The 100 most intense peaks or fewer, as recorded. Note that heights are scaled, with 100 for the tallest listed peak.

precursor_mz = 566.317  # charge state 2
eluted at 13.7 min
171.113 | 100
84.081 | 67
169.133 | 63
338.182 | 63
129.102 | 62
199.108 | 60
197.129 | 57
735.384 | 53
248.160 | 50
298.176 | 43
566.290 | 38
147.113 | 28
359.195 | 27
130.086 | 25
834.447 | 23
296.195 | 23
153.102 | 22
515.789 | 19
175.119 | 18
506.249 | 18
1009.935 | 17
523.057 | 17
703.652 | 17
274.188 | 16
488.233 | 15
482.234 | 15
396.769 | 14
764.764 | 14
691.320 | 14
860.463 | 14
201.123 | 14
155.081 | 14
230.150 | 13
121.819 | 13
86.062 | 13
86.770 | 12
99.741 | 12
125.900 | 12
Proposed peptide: TPVVTKEETK [99%]
Modified residues: none
Formula: C49H86N12O18
Calculated monoisotopic mass: 1130.6183 Da
Explained intensity: 68%
Cleavages seen: 7 of 9
Order taken from the database: T5-K6
Ion assignments: y1 (147.11), y2 (248.16), y4 (506.25), y6 (735.38), y7 (834.45), y9^2+ (515.79), b2 (199.11), b3 (298.18), y1-H2O (129.10), y1-NH3 (130.09), y2-H2O (230.15), y3-H2O (359.20), y4-H2O (488.23), a2 (171.11), int PV-CO (169.13), int PV (197.13), int VT (201.12), int PVV (296.20), imm(K-NH3) (84.08)

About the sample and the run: Sample: Priestia megaterium NBRC 15308 = ATCC 14581. The sample: strain: NBRC 15308 (ATCC 14581). The proteins were cleaved with trypsin. Instrument | Q Exactive.